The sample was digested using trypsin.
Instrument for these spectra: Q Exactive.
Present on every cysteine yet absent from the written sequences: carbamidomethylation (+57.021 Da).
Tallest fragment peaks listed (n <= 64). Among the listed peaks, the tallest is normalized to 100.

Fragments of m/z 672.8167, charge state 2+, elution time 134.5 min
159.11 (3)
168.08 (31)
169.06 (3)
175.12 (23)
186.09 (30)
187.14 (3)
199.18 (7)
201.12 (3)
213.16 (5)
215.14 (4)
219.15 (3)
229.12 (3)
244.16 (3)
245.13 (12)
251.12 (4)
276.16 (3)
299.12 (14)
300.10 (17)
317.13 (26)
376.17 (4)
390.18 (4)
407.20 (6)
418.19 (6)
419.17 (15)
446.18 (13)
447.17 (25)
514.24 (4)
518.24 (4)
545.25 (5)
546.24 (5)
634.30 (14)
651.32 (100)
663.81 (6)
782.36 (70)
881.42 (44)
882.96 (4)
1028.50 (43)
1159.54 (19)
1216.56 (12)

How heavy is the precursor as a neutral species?
Applying (m/z − 1.00728) × 2 yields 1343.619 Da.

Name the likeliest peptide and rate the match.
QGMFVMPFMTR [secure, 99%]

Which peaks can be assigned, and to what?
651.32: y5, 782.36: y6, 881.42: y7, 1028.50: y8, 168.08: b2-H2O, 186.09: b2, 317.13: b3, 447.17: b4-NH3, 175.12: y1, 1159.54: y9, 300.10: b3-NH3, 299.12: b3-H2O, 634.30: y5-NH3, 446.18: b4-H2O, 1216.56: y10, 245.13: internal PF, 663.81: precursor-H2O++, 407.20: y3, 545.25: b5-H2O, 390.18: y3-NH3, 376.17: internal MPF, 276.16: y2, 169.06: b2-NH3

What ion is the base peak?
The peak at m/z 651.32 is the ion y5, which here means the last 5 residues (PFMTR), charge 1+.

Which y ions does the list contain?
y1, y2, y3, y5, y6, y7, y8, y9 and y10.